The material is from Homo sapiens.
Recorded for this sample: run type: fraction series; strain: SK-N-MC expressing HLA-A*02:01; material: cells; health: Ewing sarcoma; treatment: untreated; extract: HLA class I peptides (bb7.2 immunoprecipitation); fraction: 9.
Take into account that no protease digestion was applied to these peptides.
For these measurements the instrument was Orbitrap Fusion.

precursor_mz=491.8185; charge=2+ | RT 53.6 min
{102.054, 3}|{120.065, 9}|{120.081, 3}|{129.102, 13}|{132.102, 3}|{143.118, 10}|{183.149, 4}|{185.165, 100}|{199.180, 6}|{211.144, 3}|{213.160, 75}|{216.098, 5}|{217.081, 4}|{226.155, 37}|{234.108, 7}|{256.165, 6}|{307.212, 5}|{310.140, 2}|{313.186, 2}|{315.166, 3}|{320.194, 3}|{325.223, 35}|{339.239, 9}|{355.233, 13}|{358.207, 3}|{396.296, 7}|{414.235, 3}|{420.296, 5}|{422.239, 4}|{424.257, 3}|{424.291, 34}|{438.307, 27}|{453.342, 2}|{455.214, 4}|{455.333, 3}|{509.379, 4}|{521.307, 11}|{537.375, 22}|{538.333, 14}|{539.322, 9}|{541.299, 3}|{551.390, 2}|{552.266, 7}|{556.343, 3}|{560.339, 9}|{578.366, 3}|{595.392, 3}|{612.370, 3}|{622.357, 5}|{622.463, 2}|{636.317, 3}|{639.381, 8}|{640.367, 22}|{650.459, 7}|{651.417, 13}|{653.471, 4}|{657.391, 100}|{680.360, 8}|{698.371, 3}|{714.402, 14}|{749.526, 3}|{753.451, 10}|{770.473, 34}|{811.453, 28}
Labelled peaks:
* 120.065 = y1 +T
* 234.108 = y2 +N
* 560.339 = y5 +KVV
* 657.391 = y6 +P
* 770.473 = y7 +L
* 213.160 = b2 +VL
* 551.390 = b5 +LPK
* 650.459 = b6 +V
* 749.526 = b7 +V
* 102.054 = y1-H2O
* 216.098 = y2-H2O
* 217.081 = y2-NH3
* 315.166 = y3-H2O
* 414.235 = y4-H2O
* 639.381 = y6-H2O
* 640.367 = y6-NH3
* 320.194 = y6-H2O²⁺
* 753.451 = y7-NH3
* 185.165 = a2
* 622.463 = a6
* 183.149 = internal LP-CO
* 211.144 = internal LP
* 226.155 = internal PK
* 313.186 = internal VVN
* 325.223 = internal PKV
* 339.239 = internal LPK
* 424.291 = internal PKVV
* 438.307 = internal LPKV
* 538.333 = internal PKVVN
Call: VLLPKVVNT
Probability correct: 0.99
Mods: none | Cleavages seen: 7 of 8 | Source protein: Endoplasmic reticulum membrane protein complex subunit 7 (EMC7, Q9NPA0) | Residues: 177-185 | Organism: Homo sapiens | Residues whose order the peaks leave open: V1-L2